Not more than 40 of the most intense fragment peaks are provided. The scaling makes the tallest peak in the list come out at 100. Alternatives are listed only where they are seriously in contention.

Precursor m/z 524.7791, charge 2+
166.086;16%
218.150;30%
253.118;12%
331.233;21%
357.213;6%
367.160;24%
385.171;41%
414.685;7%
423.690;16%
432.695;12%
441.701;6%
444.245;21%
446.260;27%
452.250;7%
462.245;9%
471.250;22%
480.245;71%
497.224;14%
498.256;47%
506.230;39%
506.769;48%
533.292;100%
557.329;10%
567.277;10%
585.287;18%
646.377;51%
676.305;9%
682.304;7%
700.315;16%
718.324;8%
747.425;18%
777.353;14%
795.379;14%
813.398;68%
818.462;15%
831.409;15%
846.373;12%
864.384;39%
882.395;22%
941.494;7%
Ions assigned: 533.29 (y5) | 813.40 (b8-H2O) | 646.38 (y6) | 498.26 (b5-H2O) | 385.17 (b4-H2O) | 218.15 (y2) | 446.26 (y4) | 471.25 (b9-H2O 2+) | 444.25 (internal-SDIK) | 331.23 (y3) | 585.29 (b6-H2O) | 747.43 (y7) | 700.32 (b7-H2O) | 831.41 (b8) | 818.46 (y8) | 718.32 (b7) | 941.49 (b9-H2O) | 357.21 (internal-DIK)
Best match: ETATLSDIKA
Estimated probability: 99%
PTMs: none
Elemental formula: C44H77N11O18
Error: -1.1 ppm
Intensity explained: 56%
Bonds covered: 7 of 9
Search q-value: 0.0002
Protein match: Alpha-actinin-4 (ACTN4, O43707)
Species: Homo sapiens
Measured neutral mass: 1047.544 Da
Stretches of unproven order: E1-T2, K9-A10

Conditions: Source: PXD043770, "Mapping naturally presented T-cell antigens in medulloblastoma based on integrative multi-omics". This sample is of Homo sapiens origin. Sample details: material: brain tumor tissue; clinical group: medulloblastoma; extract: HLA class I immunoprecipitation (W6/32). Which protease was used? None; the peptides were measured undigested. Fragmentation by CID; spectra measured on Orbitrap Fusion Lumos.